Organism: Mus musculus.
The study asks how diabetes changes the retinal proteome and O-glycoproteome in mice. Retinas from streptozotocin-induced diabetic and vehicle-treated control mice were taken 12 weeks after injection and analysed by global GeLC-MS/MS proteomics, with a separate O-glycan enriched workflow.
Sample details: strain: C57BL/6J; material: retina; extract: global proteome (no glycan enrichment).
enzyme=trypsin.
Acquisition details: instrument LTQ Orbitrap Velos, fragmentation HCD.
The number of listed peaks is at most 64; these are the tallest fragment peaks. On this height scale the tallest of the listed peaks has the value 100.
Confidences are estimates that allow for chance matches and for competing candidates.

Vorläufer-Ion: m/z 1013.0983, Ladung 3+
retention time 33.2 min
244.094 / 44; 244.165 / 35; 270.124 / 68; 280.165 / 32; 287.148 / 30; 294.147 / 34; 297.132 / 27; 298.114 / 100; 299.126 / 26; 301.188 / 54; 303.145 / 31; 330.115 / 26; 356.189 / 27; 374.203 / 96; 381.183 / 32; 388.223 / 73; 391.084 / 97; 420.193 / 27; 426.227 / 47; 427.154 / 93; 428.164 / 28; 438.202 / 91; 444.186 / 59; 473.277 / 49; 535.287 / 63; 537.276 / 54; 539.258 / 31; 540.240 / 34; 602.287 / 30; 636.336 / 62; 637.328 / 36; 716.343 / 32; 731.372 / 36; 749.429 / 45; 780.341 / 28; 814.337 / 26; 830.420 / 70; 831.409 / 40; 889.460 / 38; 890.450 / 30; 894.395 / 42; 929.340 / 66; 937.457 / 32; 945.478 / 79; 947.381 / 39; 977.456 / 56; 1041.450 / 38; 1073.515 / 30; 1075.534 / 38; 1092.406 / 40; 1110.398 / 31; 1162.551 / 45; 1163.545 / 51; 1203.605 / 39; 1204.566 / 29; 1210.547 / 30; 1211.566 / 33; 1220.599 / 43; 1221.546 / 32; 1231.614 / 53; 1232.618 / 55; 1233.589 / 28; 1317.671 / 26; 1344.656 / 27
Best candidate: QWEIC[Carbamidomethyl]DDYPSLQAM[Oxidation]GWFNNEVGSM[Oxidation]K
Estimated probability: 0.90
Elemental formula: C132H189N33O44S3 | Mass error: +0.1 ppm | Share of listed intensity explained: 35% | Cleavages seen: 9 of 24 | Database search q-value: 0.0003 | Stretches of unproven order: Q1-E3, I4-Y8, P9-W16, N19-E20, M24-K25
Peak labels: [(294.147, "y2"), (381.183, "y3"), (438.202, "y4"), (537.276, "y5"), (780.341, "y7"), (894.395, "y8"), (1041.450, "y9"), (444.186, "b3"), (1110.398, "b8"), (374.203, "y4-CH4SO"), (420.193, "y4-H2O"), (1163.545, "y10-CH4SO"), (297.132, "b2-H2O"), (298.114, "b2-NH3"), (427.154, "b3-NH3"), (539.258, "b4-H2O"), (540.240, "b4-NH3"), (929.340, "b7-H2O"), (1092.406, "b8-H2O"), (287.148, "a2")]